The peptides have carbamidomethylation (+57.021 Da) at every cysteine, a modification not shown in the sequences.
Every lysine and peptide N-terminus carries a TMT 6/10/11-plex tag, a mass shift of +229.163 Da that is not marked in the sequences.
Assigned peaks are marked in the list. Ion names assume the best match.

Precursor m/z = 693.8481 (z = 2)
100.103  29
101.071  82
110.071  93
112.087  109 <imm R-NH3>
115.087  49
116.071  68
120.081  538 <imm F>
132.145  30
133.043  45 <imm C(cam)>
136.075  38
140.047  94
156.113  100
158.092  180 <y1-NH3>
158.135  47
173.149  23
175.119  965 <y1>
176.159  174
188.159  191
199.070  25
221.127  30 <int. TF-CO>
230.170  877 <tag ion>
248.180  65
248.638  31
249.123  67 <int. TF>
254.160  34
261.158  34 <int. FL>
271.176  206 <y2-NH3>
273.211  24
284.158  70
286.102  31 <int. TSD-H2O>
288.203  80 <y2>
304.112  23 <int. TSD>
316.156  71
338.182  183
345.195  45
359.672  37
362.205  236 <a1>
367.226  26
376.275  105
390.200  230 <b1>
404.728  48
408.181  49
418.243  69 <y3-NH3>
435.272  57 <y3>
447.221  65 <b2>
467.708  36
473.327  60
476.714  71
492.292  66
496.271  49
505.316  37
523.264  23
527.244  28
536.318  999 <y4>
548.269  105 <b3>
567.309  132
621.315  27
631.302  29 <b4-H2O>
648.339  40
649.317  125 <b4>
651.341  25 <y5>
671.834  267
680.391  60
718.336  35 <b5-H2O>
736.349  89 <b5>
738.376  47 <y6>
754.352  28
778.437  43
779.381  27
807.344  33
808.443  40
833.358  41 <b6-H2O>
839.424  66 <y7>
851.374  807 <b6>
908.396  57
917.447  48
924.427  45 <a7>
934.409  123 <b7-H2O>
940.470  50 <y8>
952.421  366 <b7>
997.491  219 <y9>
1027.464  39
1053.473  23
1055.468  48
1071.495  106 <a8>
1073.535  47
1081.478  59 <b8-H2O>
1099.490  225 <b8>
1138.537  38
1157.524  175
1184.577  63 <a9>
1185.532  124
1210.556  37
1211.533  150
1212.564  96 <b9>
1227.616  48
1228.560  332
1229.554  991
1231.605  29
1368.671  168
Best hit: CGTTSDTFLR, probability 0.99
Formula: C55[13C]4H96N15[15N]O20S
Precursor error: +0.3 ppm
From protein: 26S proteasome non-ATPase regulatory subunit 1 (NEMVEDRAFT_v1g193603, A7SUA4)
Location: 388-397
Taxon: Nematostella vectensis
Residues the ladder does not order: none

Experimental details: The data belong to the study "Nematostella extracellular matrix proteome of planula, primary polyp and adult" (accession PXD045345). The sample was taken from Nematostella vectensis. Experimental condition: material: decellularized mesoglea (extracellular matrix). Proteolysis: trypsin. Recorded on Q Exactive.